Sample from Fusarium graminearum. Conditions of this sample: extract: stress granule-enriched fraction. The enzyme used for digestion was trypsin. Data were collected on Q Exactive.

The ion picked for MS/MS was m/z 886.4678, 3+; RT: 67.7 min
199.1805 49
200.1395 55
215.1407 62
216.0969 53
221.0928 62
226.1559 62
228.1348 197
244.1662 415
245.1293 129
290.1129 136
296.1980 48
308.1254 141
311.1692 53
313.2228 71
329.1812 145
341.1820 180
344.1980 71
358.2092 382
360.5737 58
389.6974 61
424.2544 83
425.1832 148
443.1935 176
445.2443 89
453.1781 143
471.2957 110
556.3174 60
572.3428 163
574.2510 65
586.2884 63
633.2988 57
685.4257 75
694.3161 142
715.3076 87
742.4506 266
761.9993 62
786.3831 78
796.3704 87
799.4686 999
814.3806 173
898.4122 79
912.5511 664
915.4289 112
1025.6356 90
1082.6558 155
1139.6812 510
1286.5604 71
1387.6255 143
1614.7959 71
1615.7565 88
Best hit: YGSYPFVTSSNTTIGGIIGGLTLNPK
Posterior probability: 0.99
Elemental formula: C121H189N29O38
Precursor error: +2.5 ppm
Explained intensity: 81%
Backbone bonds with an ion: 16 of 25
Protein match: Adenylosuccinate synthetase (FUG_LOCUS336997, A0A4U9F034)
Taxon: Gibberella zeae
Measured neutral mass: 2656.382 Da
Residues whose order the peaks leave open: Y1-G2, Y4-F6, S9-I14, P25-K26
Marked peaks:
244.1662  y2 +PK
358.2092  y3 +N
471.2957  y4 +L
572.3428  y5 +T
685.4257  y6 +L
742.4506  y7 +G
799.4686  y8 +G
912.5511  y9 +I
1025.6356  y10 +I
1082.6558  y11 +G
1139.6812  y12 +G
221.0928  b2 +YG
308.1254  b3 +S
715.3076  b6 +YPF
814.3806  b7 +V
915.4289  b8 +T
226.1559  y2-H2O
341.1820  y3-NH3
290.1129  b3-H2O
453.1781  b4-H2O
796.3704  b7-H2O
1286.5604  b12-H2O
1387.6255  b13-H2O
786.3831  a7
200.1395  internal LN-CO
215.1407  internal TI
216.0969  internal NT
228.1348  internal LN
245.1293  internal PF
329.1812  internal TLN
344.1980  internal PFV
445.2443  internal PFVT